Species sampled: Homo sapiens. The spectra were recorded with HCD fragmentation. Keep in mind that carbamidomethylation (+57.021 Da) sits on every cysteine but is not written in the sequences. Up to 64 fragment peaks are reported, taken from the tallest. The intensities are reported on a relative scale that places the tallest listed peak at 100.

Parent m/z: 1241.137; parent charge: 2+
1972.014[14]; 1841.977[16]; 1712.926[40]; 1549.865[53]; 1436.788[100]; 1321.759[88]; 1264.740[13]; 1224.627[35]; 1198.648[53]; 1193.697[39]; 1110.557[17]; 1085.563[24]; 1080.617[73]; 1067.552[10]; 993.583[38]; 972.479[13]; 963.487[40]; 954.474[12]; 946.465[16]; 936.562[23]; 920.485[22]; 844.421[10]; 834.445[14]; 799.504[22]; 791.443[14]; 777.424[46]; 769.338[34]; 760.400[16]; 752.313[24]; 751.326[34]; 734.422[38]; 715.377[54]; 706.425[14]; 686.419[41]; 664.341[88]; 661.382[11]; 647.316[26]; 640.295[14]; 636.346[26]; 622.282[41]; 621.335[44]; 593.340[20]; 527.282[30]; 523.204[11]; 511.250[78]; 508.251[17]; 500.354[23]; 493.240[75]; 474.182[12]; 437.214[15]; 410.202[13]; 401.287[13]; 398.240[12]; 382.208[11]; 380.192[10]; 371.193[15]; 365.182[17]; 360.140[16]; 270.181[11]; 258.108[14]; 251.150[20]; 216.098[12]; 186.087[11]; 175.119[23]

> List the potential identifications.
[Gln->pyro-Glu]-QLANTEEYIDGALSGHLGEVLIR
Certainty: 99%
Alternatives: none

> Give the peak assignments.
y1 at 175.12, internal AN at 186.09, internal NT at 216.10, internal HL at 251.15, internal TEE at 360.14, a4 at 382.21, y3 at 401.29, b4 at 410.20, internal HLGE at 437.21, internal NTEE at 474.18, b5-H2O at 493.24, y4 at 500.35, b5 at 511.25, internal TEEY at 523.20, b6-H2O at 622.28, b6 at 640.30, y13++ at 661.38, y6 at 686.42, b7-H2O at 751.33, b7-NH3 at 752.31, b7 at 769.34, y7 at 799.50, y8 at 936.56, y9 at 993.58, y10 at 1080.62, y11 at 1193.70, y12 at 1264.74, y13 at 1321.76, y14 at 1436.79, y15 at 1549.87, y16 at 1712.93, y17 at 1841.98

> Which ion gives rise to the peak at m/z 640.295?
mz=640.295; ion=b6; description=the first 6 residues (QLANTE), charge 1+

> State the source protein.
Small nuclear ribonucleoprotein F (SNRPF, P62306), residues 43 to 65.

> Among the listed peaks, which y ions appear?
y1, y3, y4, y6, y7, y8, y9, y10, y11, y12, y13, y14, y15, y16 and y17.

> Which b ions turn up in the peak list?
b4, b5, b6 and b7.